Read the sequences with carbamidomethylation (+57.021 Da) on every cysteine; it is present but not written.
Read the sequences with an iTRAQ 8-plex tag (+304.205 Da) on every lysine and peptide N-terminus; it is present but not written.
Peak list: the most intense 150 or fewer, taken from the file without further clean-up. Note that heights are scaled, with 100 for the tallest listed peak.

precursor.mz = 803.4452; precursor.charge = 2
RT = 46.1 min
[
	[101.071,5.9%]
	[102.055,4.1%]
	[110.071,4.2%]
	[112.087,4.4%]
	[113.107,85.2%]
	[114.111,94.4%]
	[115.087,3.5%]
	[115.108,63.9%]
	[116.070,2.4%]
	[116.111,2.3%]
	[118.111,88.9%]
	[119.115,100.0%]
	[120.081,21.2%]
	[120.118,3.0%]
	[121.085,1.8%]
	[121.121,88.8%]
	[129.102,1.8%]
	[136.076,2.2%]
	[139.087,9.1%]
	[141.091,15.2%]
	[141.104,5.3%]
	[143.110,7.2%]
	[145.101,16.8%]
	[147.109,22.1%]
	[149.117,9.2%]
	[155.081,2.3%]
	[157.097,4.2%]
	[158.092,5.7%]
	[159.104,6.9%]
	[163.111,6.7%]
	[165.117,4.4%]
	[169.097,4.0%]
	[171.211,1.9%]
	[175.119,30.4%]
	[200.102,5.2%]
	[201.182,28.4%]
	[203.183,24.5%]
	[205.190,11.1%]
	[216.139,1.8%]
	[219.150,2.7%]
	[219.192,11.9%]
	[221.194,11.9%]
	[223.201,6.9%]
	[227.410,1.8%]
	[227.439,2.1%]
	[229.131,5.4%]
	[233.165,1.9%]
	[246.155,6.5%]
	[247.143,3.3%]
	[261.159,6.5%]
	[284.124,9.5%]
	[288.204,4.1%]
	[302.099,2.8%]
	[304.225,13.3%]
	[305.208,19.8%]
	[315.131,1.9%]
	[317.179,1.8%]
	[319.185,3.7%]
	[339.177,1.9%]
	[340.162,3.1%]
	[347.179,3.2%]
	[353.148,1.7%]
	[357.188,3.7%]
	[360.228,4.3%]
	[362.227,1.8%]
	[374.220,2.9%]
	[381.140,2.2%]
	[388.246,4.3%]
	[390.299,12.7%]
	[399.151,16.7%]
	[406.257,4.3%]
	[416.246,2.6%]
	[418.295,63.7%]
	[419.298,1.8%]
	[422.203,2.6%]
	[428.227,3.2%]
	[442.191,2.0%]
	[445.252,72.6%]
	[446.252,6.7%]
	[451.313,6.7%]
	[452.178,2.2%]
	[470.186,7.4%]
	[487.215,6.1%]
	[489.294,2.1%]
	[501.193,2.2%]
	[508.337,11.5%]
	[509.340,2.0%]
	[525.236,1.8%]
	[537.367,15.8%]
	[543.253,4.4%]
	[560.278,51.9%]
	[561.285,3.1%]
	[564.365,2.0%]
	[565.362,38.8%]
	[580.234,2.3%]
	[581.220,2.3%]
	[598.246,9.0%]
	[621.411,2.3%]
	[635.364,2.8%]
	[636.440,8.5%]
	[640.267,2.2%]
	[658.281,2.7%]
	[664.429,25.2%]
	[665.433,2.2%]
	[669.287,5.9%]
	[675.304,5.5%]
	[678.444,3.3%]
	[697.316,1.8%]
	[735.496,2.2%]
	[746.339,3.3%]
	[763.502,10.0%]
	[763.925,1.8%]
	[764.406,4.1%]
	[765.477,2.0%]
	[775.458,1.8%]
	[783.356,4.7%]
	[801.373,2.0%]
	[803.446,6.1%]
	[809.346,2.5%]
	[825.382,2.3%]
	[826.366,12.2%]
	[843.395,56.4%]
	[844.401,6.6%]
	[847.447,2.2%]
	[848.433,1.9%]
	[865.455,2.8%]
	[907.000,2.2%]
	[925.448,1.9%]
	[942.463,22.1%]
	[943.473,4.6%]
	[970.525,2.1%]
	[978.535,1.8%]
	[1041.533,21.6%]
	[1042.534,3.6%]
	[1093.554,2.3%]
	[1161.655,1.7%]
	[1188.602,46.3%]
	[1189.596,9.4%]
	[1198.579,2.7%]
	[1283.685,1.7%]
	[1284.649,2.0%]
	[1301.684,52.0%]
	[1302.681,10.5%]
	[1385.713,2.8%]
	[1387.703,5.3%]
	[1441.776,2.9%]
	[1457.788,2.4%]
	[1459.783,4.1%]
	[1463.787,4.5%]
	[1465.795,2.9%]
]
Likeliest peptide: LFVVPADDAQAR
Posterior probability: 0.99
PTMs: only the fixed ones
Monoisotopic mass: 1604.8829 Da
Explained intensity: 69%
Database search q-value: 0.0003
Precursor neutral mass: 1604.876 Da
Order taken from the database: A9-Q10
Annotated peaks:
* 175.12 = y1+
* 246.16 = y2+
* 445.25 = y4+
* 560.28 = y5+
* 675.30 = y6+
* 746.34 = y7+
* 843.40 = y8+
* 422.20 = y8++
* 942.46 = y9+
* 1041.53 = y10+
* 1188.60 = y11+
* 418.30 = b1+
* 565.36 = b2+
* 664.43 = b3+
* 763.50 = b4+
* 1161.66 = b8+
* 158.09 = y1-NH3+
* 229.13 = y2-NH3+
* 357.19 = y3-NH3+
* 428.23 = y4-NH3+
* 543.25 = y5-NH3+
* 658.28 = y6-NH3+
* 825.38 = y8-H2O+
* 826.37 = y8-NH3+
* 390.30 = a1+
* 537.37 = a2+
* 636.44 = a3+
* 803.45 = precursor++
* 141.10 = internal-PA-CO
* 169.10 = internal-PA
* 200.10 = internal-AQ
* 219.15 = internal-FV-CO
* 247.14 = internal-FV
* 284.12 = internal-PAD
* 302.10 = internal-ADD
* 315.13 = internal-DAQ
* 399.15 = internal-PADD
* 470.19 = internal-PADDA
* 598.25 = internal-PADDAQ
* 101.07 = Imm-Q
* 112.09 = Imm-R-NH3
* 113.11 = tag reporter
* 114.11 = tag reporter
* 115.11 = tag reporter
* 116.11 = tag reporter
* 118.11 = tag reporter
* 119.12 = tag reporter
* 120.12 = tag reporter
* 121.12 = tag reporter
* 419.30 = b1+ 13C
* 446.25 = y4+ 13C
* 561.29 = y5+ 13C
* 665.43 = b3+ 13C
* 844.40 = y8+ 13C
* 943.47 = y9+ 13C
* 1042.53 = y10+ 13C
* 1189.60 = y11+ 13C

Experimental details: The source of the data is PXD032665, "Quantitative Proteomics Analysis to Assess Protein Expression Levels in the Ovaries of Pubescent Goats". The specimen is from Capra hircus. The digest was prepared with trypsin. Measurements were performed with Q Exactive HF as the instrument.